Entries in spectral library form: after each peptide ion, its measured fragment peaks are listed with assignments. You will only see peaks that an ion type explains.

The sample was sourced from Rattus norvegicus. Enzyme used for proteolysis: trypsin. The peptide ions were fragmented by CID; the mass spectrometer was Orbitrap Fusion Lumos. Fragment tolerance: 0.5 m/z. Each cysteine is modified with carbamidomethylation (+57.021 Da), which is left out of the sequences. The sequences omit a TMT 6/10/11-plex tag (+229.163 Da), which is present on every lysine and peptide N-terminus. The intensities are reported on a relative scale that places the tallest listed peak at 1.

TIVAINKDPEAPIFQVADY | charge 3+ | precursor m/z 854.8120
{600.1, 0.291} (b7(2+))
{657.6, 0.860} (b8(2+))
{770.7, 0.428} (b10(2+))
{806.0, 1.000} (b11(2+))
{911.3, 0.614} (b13(2+))
{918.6, 0.171} (y14(2+))
{952.5, 0.353} (y8)
{953.6, 0.162} (y8 iso1)
{984.9, 0.395} (b14(2+))
{1010.7, 0.105} (y16(2+))
{1023.5, 0.143} (y9)
{1048.6, 0.310} (b15(2+))
{1098.4, 0.494} (b16(2+))
{1249.7, 0.132} (y11)
Est. probability: 99%

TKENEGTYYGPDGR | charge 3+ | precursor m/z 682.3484
{232.2, 0.145} (y2)
{409.4, 0.060} (b3(2+))
{531.0, 0.091} (b5(2+))
{609.8, 0.121} (b7(2+))
{660.4, 0.087} (a2)
{664.3, 0.072} (y6)
{676.7, 0.146} (parent-H2O(3+))
{691.6, 0.100} (b8(2+))
{764.3, 0.248} (b9-H2O(2+) or b9-NH3(2+))
{773.2, 0.200} (b9(2+))
{801.6, 0.147} (b10(2+))
{907.7, 1.000} (b12(2+))
{936.1, 0.066} (b13(2+))
{985.5, 0.049} (y9)
Est. probability: 99%

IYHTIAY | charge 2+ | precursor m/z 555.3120
{253.1, 0.026} (y2)
{363.7, 0.254} (b4-H2O(2+))
{372.8, 0.248} (b4(2+))
{420.2, 0.334} (b5-H2O(2+))
{429.2, 0.367} (b5(2+))
{455.8, 0.132} (b6-H2O(2+))
{464.8, 1.000} (b6(2+))
{506.3, 0.027} (b2)
{546.3, 0.327} (parent-H2O(2+))
{643.4, 0.066} (b3)
{744.4, 0.083} (b4)
{767.4, 0.023} (y6)
{857.5, 0.039} (b5)
Est. probability: 98%

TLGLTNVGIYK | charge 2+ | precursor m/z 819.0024
{331.2, 0.143} (b1)
{376.3, 0.314} (y1)
{501.3, 0.151} (b3)
{539.3, 0.275} (y2)
{614.4, 0.254} (b4)
{709.4, 0.583} (y4)
{715.5, 0.190} (b5)
{808.7, 0.164} (y5)
{810.1, 1.000} (parent-H2O(2+))
{829.6, 0.230} (b6)
{928.6, 0.324} (b7)
{985.6, 0.186} (b8)
{1023.6, 0.307} (y7)
{1098.7, 0.273} (b9)
{1193.7, 0.356} (y9)
{1261.7, 0.198} (b10)
{1306.8, 0.160} (y10)
Est. probability: 99%